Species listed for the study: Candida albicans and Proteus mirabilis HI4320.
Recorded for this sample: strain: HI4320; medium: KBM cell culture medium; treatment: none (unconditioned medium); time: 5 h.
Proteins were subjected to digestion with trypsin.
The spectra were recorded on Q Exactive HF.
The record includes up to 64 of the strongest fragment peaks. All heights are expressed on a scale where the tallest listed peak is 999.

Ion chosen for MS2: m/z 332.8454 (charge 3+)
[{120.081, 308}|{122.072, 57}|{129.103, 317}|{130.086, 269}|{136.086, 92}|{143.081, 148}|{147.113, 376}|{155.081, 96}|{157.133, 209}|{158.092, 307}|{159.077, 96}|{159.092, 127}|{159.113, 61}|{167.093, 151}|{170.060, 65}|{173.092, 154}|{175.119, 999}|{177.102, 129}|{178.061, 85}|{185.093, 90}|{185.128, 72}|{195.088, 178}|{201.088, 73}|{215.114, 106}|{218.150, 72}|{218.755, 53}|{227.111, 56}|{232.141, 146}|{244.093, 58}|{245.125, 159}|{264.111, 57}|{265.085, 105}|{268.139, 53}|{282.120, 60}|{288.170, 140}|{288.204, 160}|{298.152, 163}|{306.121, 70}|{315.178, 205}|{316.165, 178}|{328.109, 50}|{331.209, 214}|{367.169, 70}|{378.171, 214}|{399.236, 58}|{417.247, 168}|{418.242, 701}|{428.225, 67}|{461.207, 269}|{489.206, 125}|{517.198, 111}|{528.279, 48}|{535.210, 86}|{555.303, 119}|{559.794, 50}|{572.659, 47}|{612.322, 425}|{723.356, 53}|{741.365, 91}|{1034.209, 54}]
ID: IAAEGHSVGR [99%]
PTMs: none
Elemental formula: C41H69N15O14
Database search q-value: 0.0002
Protein match: Phosphoglycerate kinase (pgk, B4EUH8)
Location: 222-231
Stretches of unproven order: I1-A2
Labelled peaks: 175.119 is y1 | 232.141 is y2 | 331.209 is y3 | 418.242 is y4 | 555.303 is y5 | 612.322 is y6 | 741.365 is y7 | 185.128 is b2 | 158.092 is y1-NH3 | 215.114 is y2-NH3 | 298.152 is y6-NH3++ | 723.356 is y7-H2O | 157.133 is a2 | 264.111 is internal-GHS-H2O | 282.120 is internal-GHS